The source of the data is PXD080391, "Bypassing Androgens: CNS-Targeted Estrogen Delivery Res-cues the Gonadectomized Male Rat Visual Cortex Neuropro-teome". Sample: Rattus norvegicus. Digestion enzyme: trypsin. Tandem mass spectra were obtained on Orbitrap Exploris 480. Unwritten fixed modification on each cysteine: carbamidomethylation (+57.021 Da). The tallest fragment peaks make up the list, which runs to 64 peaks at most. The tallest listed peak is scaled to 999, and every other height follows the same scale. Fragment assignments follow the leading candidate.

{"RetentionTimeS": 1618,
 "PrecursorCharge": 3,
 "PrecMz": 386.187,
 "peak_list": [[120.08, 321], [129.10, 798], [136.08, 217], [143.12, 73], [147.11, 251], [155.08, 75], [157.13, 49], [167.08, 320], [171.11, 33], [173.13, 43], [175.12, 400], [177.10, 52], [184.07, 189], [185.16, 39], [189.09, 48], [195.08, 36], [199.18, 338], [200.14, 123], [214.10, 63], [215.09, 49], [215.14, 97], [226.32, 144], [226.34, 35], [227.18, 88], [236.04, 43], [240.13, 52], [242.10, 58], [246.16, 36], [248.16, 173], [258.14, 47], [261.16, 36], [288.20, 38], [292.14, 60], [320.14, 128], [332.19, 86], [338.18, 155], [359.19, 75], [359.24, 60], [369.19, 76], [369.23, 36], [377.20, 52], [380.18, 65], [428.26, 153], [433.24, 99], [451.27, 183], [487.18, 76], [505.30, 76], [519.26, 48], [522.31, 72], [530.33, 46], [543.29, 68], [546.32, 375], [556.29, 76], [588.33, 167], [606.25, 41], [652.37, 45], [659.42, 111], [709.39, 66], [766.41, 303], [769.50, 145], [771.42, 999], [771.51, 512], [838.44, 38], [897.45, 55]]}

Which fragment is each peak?
129.10 y1-H2O | 120.08 Imm-F | 766.41 y7 | 147.11 y1 | 248.16 y2 | 505.30 y4 | 487.18 b5-H2O | 359.19 y3-H2O | 709.39 y6 | 380.18 prec-H2O^3 | 242.10 b2-H2O | 897.45 y8 | 377.20 y3 | 652.37 y5

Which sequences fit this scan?
QMMGGFKETK (99%)

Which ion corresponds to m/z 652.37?
Peak m/z 652.37 -> y5: the last 5 residues (FKETK), charge 1+.